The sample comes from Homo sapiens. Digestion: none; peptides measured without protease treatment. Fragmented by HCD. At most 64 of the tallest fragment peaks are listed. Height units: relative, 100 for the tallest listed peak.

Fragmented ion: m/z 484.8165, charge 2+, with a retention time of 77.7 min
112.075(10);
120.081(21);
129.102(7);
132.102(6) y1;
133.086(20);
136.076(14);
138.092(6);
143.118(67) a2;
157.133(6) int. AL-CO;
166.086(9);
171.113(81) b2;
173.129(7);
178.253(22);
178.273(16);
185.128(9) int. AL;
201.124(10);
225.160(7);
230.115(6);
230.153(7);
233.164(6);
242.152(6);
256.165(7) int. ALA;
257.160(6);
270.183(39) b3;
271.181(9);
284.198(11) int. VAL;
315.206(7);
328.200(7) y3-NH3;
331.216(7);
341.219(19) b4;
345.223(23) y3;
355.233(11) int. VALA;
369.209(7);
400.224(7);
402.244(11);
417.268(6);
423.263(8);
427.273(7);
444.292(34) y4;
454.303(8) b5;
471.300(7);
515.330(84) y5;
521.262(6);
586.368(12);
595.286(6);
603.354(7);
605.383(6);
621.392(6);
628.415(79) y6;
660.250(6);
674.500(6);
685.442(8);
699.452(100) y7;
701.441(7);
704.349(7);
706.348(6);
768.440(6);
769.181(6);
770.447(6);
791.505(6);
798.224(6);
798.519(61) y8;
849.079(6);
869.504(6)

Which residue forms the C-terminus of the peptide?
Leucine or isoleucine (L/I).

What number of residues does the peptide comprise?
10 amino acid residues.

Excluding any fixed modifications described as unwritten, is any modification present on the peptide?
Nope.

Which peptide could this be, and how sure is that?
- AVVALAVGRL - near certain, 99%

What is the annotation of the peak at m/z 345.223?
m/z 345.223 is labelled y3, which refers to the last 3 residues (GRL), charge 1+.